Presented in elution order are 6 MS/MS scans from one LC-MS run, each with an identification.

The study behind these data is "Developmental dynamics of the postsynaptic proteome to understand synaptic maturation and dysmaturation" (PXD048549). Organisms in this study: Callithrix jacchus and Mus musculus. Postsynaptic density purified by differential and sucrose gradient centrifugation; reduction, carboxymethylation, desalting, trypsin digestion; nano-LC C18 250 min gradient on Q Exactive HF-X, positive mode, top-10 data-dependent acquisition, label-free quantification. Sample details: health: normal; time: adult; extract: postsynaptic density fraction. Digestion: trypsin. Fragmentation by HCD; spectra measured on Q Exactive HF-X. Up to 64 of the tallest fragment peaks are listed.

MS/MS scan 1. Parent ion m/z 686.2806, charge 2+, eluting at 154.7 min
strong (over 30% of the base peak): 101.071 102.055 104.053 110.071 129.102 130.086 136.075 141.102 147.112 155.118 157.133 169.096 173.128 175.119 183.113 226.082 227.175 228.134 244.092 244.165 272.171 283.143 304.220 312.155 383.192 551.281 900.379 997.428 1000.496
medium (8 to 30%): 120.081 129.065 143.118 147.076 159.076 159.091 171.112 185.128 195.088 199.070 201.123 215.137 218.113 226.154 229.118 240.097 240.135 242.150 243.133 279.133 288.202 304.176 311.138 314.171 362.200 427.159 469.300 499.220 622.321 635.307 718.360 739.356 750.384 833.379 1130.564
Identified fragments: 147.112: y1+ +K; 739.356: y7+; 900.379: y8+ +C[Carboxymethyl]; 997.428: y9+ +P; 499.220: y9++; 244.092: b2+ +EN; 129.102: y1-H2O+; 130.086: y1-NH3+; 226.082: b2-H2O+; 102.055: a1+; 104.053: imm. M; 120.081: imm. F
Top hit: ENMPC[Carboxymethyl]GETTGFK
How sure: very likely
Monoisotopic mass: 1370.5483 Da
Precursor error: -1.2 ppm
Explained intensity: 27%
Cleavages seen: 5 of 11
Observed mass: 1370.547 Da

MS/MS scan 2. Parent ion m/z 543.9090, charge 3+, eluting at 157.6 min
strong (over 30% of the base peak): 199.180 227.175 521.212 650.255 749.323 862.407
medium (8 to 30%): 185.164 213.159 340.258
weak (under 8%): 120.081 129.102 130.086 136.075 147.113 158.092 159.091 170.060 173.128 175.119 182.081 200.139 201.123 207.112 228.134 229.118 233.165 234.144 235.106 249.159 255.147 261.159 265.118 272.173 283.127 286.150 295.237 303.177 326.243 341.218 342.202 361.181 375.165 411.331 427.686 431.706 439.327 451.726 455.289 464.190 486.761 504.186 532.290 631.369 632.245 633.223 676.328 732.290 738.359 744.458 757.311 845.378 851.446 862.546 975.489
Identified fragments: 175.119: y1+ +R; 361.181: y3+ +GE; 676.328: y6+ +SLD; 521.212: b9++; 158.092: y1-NH3+; 286.150: y2-H2O+; 272.173: a2+; 159.091: imm. W
Top hit: WLDEGSEHSLDGER
How sure: very likely
Monoisotopic mass: 1628.7067 Da
Precursor error: -0.9 ppm
Explained intensity: 9%
Cleavages seen: 4 of 13
Observed mass: 1628.705 Da

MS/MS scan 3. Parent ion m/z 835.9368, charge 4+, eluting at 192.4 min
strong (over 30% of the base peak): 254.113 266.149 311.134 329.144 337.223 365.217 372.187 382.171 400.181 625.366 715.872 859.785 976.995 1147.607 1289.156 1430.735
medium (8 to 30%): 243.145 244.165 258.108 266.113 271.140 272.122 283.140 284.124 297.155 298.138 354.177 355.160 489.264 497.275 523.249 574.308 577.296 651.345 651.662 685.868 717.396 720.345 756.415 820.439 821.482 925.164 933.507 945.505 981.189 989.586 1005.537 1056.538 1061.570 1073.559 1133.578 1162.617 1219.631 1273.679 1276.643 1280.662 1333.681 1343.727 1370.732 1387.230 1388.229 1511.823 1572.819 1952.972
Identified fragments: 577.296: y5+; 820.439: y7+ +SR; 933.507: y8+ +L; 1061.570: y10+ +GA; 1162.617: y11+ +T; 1219.631: y12+ +G; 1276.643: y13+ +G; 1333.681: y14+ +G; 1430.735: y15+ +P; 715.872: y15++; 1572.819: y17+ +AA; 1952.972: y21+; 976.995: y21++; 651.662: y21+++; 1133.578: y24++ +GQK; 1289.156: y27++ +PLT; 859.785: y27+++; 1387.230: y29++ +PV; 925.164: y29+++; 981.189: y31+++ +PA; 272.122: b3+ +EAA; 329.144: b4+ +G; 400.181: b5+ +A; 1280.662: y27-NH3++; 254.113: b3-H2O+; 311.134: b4-H2O+; 382.171: b5-H2O+; 1370.732: b15-H2O+; 685.868: b15-H2O++; 372.187: a5+; 258.108: internal-ADA; 266.149: internal-PAP; 271.140: internal-AAGA; 283.140: internal-APGG; 284.124: internal-PAD; 297.155: internal-AGAP; 355.160: internal-PADA; 365.217: internal-PAPV; 523.249: internal-PPADAA; 625.366: internal-PLTGQK
Top hit: EAAGAPAPVPLTGQKPPADAAPGGGTGALSRPGFEK
How sure: very likely
Monoisotopic mass: 3339.7212 Da
Precursor error: -0.9 ppm
Explained intensity: 76%
Cleavages seen: 17 of 35
Observed mass: 3339.718 Da

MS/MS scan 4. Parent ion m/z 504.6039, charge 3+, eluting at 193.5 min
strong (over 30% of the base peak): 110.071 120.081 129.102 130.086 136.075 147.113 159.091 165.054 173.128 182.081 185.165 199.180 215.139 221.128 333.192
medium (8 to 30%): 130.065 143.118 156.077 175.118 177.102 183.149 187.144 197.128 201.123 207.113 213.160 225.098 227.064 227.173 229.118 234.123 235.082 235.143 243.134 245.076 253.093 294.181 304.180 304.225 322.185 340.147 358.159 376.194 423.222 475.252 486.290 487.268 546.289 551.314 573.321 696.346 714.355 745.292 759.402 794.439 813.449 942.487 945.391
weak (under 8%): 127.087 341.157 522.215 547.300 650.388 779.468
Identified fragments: 147.113: y1+ +K; 423.222: y3+ +FE; 551.314: y4+ +K; 650.388: y5+ +V; 813.449: y6+ +Y; 942.487: y7+ +E; 213.160: b2+ +VI; 129.102: y1-H2O+; 130.086: y1-NH3+; 185.165: a2+; 358.159: internal-IED; 120.081: imm. F; 136.075: imm. Y
Top hit: VIEDIEYVKFEK
How sure: near certain
Monoisotopic mass: 1510.7919 Da
Precursor error: -1.3 ppm
Explained intensity: 36%
Cleavages seen: 7 of 11
Observed mass: 1510.790 Da

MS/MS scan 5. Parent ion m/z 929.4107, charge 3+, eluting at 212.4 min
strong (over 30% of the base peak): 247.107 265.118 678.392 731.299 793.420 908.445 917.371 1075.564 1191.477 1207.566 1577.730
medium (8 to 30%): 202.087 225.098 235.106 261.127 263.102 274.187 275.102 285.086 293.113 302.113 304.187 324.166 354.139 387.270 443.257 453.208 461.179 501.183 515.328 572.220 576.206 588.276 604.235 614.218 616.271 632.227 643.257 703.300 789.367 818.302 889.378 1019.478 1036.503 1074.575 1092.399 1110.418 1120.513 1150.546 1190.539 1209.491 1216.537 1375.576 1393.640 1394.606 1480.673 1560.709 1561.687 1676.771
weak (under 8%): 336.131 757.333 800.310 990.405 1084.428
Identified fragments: 274.187: y2+ +VR; 387.270: y3+ +L; 515.328: y4+ +Q; 678.392: y5+ +Y; 793.420: y6+ +D; 908.445: y7+ +D; 1036.503: y8+ +Q; 1150.546: y9+ +N; 1207.566: y10+ +G; 1393.640: y11+ +W; 1480.673: y12+ +S; 1577.730: y13+ +P; 789.367: y13++; 293.113: b2+ +EY; 1110.418: b8+; 1209.491: b9+ +V; 1019.478: y8-NH3+; 1190.539: y10-NH3+; 1560.709: y13-NH3+; 275.102: b2-H2O+; 461.179: b3-H2O+; 576.206: b4-H2O+; 1092.399: b8-H2O+; 1191.477: b9-H2O+; 265.118: a2+; 225.098: internal-SH; 302.113: internal-WD; 324.166: internal-SHV; 336.131: internal-ESH-H2O; 354.139: internal-ESH; 453.208: internal-ESHV
Top hit: EYWDYESHVPSWGNQDDYQLVR
How sure: near certain
Monoisotopic mass: 2785.2045 Da
Precursor error: +2.1 ppm
Explained intensity: 65%
Cleavages seen: 14 of 21
Observed mass: 2785.210 Da

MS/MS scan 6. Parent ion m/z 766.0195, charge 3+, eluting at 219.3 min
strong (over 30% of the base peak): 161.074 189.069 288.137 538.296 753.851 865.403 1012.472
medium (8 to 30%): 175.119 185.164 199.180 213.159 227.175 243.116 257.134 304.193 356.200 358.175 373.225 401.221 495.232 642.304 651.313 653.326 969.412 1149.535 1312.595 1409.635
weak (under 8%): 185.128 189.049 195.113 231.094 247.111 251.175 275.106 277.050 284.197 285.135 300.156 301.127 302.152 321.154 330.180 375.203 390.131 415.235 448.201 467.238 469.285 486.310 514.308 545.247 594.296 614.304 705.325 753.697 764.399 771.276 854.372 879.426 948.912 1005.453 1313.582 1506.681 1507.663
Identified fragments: 175.119: y1+ +R; 538.296: y4+ +LSY; 653.326: y5+ +D; 865.403: y7+ +PD; 1012.472: y8+ +F; 1149.535: y9+ +H; 1312.595: y10+ +Y; 1409.635: y11+ +P; 705.325: y11++; 753.851: y12++ +P; 189.069: b2+ +GM; 288.137: b3+ +V; 401.221: b4+ +L; 514.308: b5+ +L; 321.154: y2-NH3+; 161.074: a2+; 373.225: a4+; 486.310: a5+; 185.164: internal-VL-CO; 195.113: internal-PP; 199.180: internal-LL-CO; 213.159: internal-VL; 227.175: internal-LL; 247.111: internal-LC[Carboxymethyl]-CO; 275.106: internal-LC[Carboxymethyl]; 277.050: internal-C[Carboxymethyl]D; 285.135: internal-HF; 301.127: internal-YH; 358.175: internal-PPY; 390.131: internal-LC[Carboxymethyl]D; 495.232: internal-PPYH; 545.247: internal-PYHF; 642.304: internal-PPYHF
Top hit: GMVLLC[Carboxymethyl]DPPYHFPDDLSYR
How sure: near certain
Monoisotopic mass: 2295.0340 Da
Precursor error: +1.2 ppm
Explained intensity: 78%
Cleavages seen: 13 of 18
Observed mass: 2295.037 Da